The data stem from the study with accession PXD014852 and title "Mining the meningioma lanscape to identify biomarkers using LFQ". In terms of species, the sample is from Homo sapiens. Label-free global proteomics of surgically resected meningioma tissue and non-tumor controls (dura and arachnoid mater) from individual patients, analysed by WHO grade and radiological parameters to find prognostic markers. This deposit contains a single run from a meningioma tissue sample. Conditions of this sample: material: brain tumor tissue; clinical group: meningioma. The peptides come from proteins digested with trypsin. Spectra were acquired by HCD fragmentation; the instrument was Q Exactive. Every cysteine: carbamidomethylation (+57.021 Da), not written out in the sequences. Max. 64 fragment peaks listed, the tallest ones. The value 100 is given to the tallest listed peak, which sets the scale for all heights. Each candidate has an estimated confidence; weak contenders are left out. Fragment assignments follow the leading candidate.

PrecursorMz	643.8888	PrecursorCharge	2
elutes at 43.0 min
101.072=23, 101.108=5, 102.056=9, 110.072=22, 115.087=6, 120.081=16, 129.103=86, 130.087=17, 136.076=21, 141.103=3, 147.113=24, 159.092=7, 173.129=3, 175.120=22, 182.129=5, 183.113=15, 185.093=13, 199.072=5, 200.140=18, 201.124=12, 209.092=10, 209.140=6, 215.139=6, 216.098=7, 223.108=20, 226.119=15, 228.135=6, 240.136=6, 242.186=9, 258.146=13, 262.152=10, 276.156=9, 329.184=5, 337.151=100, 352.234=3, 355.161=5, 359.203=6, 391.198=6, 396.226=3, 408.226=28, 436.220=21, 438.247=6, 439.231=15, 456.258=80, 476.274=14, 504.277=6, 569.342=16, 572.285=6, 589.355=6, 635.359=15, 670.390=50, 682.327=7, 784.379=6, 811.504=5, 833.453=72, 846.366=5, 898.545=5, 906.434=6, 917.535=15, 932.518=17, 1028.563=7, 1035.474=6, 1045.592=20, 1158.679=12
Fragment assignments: y1 at 147.11, y2 at 276.16, y4 at 476.27, y5 at 589.36, y8 at 917.54, y9 at 1045.59, y10 at 1158.68, b2 at 242.19, b7 at 811.50, b8 at 898.55, y1-H2O at 129.10, y1-NH3 at 130.09, y2-H2O at 258.15, y9-NH3 at 1028.56, b3-H2O at 352.23, a1 at 101.11, immonium Q at 101.07, immonium E at 102.06
ID: KLQSQLLSLEK (low, 50%) / KLQSQLLSIEK (low, 50%)